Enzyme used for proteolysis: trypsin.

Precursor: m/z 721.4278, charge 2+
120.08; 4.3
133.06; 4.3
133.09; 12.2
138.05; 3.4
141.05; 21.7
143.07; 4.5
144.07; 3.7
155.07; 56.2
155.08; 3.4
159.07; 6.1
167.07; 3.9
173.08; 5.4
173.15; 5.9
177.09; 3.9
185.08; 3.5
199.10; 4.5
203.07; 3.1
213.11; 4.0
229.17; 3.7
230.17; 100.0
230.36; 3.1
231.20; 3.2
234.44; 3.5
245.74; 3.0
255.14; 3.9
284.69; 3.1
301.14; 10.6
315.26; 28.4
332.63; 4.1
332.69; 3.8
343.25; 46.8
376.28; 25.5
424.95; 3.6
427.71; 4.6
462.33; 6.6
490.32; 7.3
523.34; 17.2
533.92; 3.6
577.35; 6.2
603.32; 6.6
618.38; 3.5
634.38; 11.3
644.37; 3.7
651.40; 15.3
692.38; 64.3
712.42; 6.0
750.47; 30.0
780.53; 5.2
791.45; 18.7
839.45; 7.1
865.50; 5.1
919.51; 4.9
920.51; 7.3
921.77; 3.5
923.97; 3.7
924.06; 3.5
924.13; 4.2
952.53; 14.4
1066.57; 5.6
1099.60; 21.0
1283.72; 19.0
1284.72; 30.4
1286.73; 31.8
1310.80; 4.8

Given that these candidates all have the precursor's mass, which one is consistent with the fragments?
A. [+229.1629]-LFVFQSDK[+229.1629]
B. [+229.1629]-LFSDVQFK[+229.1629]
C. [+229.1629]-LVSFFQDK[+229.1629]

Result: B, [+229.1629]-LFSDVQFK[+229.1629].

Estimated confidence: 99%
Peaks accounted for:
376.28 y(1)
523.34 y(2)
651.40 y(3)
750.47 y(4)
865.50 y(5)
952.53 y(6)
1099.60 y(7)
343.25 b(1)
490.32 b(2)
577.35 b(3)
692.38 b(4)
791.45 b(5)
919.51 b(6)
1066.57 b(7)
634.38 y(3)-NH3
315.26 a(1)
462.33 a(2)
712.42 parent-H2O++
203.07 int(SD)
120.08 Imm-F
230.17 intact tag